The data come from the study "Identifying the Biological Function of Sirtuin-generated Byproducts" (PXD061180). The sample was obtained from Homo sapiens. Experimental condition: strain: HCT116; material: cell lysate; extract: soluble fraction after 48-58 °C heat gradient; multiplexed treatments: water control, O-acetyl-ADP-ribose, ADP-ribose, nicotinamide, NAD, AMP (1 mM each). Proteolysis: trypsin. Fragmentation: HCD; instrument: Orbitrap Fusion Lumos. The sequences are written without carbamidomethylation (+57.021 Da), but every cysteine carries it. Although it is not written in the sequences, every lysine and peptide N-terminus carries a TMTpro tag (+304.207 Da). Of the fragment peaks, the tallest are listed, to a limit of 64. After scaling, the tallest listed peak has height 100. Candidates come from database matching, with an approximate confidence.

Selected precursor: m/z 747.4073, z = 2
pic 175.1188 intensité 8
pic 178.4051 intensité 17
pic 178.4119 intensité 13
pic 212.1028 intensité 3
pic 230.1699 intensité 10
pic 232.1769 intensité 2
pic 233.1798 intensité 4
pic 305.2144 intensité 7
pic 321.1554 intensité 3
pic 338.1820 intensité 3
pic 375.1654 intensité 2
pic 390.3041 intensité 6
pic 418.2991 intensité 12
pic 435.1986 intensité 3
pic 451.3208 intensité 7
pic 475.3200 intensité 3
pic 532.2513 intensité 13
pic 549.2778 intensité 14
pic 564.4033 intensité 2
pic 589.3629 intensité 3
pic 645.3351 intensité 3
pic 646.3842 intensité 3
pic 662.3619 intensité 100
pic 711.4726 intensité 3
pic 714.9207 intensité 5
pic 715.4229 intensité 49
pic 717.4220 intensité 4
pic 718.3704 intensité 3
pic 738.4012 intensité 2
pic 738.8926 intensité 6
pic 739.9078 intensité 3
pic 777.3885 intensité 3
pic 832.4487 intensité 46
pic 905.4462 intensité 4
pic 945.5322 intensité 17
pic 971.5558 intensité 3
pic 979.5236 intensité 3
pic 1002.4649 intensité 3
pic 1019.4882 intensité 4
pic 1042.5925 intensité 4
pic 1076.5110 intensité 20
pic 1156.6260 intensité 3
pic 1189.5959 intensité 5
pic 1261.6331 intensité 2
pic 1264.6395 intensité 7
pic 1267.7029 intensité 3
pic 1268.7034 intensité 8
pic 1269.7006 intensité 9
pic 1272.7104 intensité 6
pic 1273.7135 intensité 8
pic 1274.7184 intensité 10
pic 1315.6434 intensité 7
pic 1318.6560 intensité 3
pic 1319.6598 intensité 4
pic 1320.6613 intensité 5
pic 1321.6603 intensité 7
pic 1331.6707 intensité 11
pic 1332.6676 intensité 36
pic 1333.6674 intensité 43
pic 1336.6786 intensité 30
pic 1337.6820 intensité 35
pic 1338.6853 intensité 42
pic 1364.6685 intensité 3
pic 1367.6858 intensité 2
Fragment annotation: {"175.1188": "y1", "212.1028": "PN internal", "305.2144": "whole tag", "321.1554": "y2-17", "338.1820": "y2", "375.1654": "PNY internal", "390.3041": "a1", "418.2991": "b1", "435.1986": "y3-17", "475.3200": "b2", "532.2513": "y4-17", "549.2778": "y4", "589.3629": "b3", "645.3351": "y5-17", "646.3842": "b4", "662.3619": "y5", "717.4220": "b5", "738.4012": "prec-18(2+)", "738.8926": "prec-17(2+)", "777.3885": "y6", "832.4487": "b6", "905.4462": "y8", "945.5322": "b7", "1002.4649": "y9-17", "1019.4882": "y9", "1042.5925": "b8", "1076.5110": "y10", "1156.6260": "b9"}
Putative peptide: LGNGADLPNYR (99%)
Mods: only the fixed ones; Formula: C59[13C]7H105N17[15N]2O20; Theoretical neutral mass: 1492.7959 Da; Matched intensity: 43%; Protein: Nuclear migration protein nudC (NUDC, Q9Y266); Organism: Homo sapiens; Precursor neutral mass: 1492.800 Da; Cleavage: one end was not made by the enzyme; Residues whose order the peaks leave open: none